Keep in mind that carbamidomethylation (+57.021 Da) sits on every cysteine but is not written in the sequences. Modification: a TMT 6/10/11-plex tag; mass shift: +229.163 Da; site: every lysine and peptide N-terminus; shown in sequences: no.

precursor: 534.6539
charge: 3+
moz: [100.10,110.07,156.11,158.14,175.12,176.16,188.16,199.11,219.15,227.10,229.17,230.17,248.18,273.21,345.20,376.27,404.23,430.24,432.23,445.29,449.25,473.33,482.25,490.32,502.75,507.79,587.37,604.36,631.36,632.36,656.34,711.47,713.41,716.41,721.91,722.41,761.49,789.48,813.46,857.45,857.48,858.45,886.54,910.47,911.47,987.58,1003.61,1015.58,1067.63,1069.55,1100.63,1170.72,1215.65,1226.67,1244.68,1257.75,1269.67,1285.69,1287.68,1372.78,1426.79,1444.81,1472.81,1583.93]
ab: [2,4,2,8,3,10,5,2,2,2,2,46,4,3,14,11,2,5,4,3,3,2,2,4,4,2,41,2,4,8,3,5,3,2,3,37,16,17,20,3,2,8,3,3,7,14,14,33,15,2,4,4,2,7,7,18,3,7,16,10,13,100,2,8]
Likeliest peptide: DSKPEPNK
Match confidence: 0.99
Other contenders: nothing close
Formula: C62[13C]12H123N14[15N]3O21
Monoisotopic mass: 1600.9393 Da
Error: +0.4 ppm
Matched intensity: 42%
Protein: Hsp70-interacting protein N-terminal domain-containing protein (NEMVEDRAFT_v1g79755, A7RFM8)
Location: 66-73
Specificity: one end was not made by the enzyme
Peak labels:
230.17,cleaved tag
345.20,b1
376.27,y1
404.23,a2
432.23,b2
490.32,y2
587.37,y3
716.41,y4
761.49,a3
789.48,b3
813.46,y5
886.54,b4
987.58,a5
1015.58,b5
1170.72,y6
1226.67,b7
1257.75,y7

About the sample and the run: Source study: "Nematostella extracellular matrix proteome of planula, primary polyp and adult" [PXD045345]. Species: Nematostella vectensis. The sample: material: decellularized mesoglea (extracellular matrix). Digest: trypsin. Acquisition instrument: Q Exactive.